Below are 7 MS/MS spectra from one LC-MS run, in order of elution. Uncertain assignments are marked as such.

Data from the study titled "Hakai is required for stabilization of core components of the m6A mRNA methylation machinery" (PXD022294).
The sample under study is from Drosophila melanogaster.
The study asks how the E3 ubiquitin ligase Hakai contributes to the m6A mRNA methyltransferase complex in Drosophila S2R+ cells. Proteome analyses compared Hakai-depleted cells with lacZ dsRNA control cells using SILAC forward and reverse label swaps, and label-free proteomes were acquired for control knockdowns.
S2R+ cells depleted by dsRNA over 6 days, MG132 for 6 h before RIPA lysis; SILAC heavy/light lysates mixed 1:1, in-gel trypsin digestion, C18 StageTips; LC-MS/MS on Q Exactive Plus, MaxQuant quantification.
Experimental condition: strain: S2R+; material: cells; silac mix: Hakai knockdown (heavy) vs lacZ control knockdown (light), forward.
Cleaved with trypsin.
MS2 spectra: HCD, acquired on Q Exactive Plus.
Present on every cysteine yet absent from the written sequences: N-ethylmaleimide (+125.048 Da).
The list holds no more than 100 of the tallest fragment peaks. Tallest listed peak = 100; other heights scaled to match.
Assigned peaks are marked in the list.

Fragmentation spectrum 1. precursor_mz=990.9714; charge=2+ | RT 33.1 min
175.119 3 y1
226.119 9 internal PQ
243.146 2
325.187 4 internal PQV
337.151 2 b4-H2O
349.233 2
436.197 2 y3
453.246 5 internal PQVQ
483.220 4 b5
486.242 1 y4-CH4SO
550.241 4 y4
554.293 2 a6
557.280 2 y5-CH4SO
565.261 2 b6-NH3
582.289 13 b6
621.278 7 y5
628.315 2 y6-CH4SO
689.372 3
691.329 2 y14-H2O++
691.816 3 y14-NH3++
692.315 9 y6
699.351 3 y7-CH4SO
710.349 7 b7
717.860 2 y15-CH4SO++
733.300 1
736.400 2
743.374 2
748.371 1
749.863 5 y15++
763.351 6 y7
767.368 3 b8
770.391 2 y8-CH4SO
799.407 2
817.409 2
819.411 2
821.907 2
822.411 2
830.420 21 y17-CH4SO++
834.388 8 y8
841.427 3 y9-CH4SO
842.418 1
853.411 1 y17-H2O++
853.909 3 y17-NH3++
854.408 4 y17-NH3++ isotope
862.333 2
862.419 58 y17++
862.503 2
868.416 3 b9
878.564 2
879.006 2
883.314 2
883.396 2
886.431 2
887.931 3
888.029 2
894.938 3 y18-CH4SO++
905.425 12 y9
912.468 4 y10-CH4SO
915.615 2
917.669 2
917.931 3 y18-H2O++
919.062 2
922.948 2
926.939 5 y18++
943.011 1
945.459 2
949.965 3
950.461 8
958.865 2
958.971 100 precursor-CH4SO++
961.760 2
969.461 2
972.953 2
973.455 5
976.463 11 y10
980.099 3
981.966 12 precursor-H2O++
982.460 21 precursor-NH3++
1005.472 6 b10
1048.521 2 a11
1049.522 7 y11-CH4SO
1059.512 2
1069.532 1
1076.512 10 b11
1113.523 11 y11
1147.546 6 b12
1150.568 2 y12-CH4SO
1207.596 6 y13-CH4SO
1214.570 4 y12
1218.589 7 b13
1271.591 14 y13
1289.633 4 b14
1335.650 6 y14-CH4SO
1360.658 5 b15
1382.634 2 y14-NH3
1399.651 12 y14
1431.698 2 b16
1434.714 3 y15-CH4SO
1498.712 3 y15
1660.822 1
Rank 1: GAQ(+0.98)PQVQGTHAAAAAANNM(+15.99)R
How sure: secure

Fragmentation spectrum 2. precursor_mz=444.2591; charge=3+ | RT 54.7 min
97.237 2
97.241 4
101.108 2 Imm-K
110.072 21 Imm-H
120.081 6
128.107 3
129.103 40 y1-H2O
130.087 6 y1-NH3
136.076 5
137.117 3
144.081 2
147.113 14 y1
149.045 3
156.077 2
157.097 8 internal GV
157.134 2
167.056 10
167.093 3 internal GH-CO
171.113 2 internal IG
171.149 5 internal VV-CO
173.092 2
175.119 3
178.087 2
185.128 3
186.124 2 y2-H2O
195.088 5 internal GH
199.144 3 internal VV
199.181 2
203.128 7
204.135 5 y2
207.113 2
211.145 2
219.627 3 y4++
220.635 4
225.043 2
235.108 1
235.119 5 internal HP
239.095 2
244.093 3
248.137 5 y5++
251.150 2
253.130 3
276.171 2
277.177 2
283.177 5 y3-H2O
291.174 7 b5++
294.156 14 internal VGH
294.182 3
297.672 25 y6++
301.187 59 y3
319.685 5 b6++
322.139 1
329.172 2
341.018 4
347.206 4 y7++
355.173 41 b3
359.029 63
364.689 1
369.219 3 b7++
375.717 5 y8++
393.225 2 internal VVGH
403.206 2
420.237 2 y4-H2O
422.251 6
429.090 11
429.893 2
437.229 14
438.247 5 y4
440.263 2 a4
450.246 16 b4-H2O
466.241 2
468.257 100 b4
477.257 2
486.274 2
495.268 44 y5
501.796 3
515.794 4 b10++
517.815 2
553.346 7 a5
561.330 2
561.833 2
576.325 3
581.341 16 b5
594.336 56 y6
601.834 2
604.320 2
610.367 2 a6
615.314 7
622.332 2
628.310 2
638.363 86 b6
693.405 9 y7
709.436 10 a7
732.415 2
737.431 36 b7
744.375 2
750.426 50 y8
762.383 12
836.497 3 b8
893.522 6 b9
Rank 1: (+26.02)-RGDIIGVVGHPGK
How sure: favoured

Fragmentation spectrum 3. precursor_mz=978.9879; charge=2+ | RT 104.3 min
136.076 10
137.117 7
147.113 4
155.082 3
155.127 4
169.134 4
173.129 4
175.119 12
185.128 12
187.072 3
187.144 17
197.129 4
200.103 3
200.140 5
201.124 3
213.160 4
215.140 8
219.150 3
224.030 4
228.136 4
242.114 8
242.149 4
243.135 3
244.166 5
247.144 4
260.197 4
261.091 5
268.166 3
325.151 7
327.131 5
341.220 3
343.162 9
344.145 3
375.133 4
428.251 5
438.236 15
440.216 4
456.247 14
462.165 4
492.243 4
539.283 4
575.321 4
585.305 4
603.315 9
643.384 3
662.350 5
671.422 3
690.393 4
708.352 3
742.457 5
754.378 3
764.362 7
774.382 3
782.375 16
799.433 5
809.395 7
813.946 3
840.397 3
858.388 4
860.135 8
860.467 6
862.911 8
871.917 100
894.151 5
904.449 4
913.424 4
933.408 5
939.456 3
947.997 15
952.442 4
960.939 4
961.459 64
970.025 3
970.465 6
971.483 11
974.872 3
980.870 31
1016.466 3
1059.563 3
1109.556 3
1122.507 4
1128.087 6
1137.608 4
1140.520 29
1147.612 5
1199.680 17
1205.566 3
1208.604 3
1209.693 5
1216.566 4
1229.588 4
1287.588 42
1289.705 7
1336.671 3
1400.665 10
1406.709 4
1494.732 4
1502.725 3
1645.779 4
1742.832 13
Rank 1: unassigned

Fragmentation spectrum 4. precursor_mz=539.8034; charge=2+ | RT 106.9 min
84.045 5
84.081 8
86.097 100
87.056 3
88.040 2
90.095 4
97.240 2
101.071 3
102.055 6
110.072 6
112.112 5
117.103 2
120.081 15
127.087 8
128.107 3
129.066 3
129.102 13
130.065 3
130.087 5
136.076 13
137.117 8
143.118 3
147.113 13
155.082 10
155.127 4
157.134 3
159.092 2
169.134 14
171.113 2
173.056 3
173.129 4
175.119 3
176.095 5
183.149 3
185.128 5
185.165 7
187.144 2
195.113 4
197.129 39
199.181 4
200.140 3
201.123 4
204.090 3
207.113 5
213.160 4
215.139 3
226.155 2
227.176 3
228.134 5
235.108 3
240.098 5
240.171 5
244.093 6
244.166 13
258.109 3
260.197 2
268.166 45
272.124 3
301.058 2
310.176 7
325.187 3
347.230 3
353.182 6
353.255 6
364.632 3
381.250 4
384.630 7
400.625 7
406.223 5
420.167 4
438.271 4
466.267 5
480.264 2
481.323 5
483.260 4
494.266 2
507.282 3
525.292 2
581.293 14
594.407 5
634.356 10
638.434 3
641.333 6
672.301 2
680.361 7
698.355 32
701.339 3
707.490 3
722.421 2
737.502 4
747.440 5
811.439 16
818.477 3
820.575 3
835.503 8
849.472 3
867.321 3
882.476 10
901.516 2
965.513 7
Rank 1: no confident match

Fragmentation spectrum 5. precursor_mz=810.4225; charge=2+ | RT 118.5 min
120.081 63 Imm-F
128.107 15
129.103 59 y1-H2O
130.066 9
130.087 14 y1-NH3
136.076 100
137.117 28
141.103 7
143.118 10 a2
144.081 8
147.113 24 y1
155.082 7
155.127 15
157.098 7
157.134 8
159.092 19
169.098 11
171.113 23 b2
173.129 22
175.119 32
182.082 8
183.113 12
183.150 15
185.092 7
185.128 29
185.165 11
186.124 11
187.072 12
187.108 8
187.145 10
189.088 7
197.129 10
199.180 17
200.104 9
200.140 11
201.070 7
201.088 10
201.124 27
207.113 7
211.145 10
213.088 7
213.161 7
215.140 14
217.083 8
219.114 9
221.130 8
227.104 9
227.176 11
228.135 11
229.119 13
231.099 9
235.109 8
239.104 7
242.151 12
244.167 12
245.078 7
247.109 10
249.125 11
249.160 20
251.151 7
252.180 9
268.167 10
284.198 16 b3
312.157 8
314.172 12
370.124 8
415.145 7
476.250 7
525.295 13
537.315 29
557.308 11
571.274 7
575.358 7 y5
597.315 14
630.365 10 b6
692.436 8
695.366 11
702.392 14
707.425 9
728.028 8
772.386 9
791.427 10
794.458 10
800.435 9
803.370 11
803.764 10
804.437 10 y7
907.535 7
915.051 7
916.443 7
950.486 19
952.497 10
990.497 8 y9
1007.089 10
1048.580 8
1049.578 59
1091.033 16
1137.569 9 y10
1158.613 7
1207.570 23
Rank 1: AVLAQFADN(+0.98)NPALFK
How sure: uncertain
Also possible: AVLAQFADNN(+0.98)PALFK [outside chance]
Too few site-determining ions to place the modification firmly.

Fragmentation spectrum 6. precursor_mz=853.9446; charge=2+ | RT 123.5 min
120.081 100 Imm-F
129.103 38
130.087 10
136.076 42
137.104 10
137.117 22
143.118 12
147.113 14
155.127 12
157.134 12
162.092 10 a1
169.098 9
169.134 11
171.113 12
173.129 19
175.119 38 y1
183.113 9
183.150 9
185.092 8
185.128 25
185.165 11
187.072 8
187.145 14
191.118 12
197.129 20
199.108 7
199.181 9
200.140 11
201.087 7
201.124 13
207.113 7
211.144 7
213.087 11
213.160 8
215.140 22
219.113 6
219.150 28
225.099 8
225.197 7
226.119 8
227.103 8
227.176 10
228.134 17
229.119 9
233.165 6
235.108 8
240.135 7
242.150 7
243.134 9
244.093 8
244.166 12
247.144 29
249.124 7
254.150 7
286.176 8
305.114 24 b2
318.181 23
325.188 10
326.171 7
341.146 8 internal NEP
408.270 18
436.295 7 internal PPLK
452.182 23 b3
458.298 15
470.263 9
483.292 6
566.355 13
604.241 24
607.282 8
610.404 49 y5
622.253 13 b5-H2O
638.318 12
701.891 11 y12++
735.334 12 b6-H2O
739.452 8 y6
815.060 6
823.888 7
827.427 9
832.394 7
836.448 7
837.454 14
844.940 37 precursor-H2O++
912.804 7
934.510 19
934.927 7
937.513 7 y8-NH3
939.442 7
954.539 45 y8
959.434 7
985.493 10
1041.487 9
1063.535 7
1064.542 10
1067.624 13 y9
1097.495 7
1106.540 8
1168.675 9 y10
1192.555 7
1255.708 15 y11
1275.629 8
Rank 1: (+42.01)-FDFSTITNEPPLKR
How sure: favoured

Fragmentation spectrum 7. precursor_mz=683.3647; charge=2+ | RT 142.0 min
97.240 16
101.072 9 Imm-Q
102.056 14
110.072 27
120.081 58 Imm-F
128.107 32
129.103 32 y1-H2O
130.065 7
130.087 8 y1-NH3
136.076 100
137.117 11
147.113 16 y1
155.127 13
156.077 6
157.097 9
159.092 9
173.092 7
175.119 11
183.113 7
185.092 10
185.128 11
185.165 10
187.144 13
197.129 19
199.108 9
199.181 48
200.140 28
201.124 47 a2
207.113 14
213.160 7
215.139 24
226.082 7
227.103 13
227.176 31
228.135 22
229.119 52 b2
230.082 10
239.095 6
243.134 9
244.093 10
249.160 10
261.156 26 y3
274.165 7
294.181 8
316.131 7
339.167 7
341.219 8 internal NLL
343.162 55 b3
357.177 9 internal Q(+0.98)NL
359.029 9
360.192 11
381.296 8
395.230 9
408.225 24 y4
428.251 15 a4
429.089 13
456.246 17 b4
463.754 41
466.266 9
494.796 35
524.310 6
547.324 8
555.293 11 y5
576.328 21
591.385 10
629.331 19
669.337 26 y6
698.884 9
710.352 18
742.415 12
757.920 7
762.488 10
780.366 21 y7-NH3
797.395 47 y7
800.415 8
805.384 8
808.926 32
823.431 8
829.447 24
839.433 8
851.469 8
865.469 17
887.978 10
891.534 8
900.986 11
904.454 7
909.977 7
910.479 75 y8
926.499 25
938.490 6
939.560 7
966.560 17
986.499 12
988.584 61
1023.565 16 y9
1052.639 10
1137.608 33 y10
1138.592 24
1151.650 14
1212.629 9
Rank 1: VQ(+0.98)NLLQNFFGGK
How sure: probable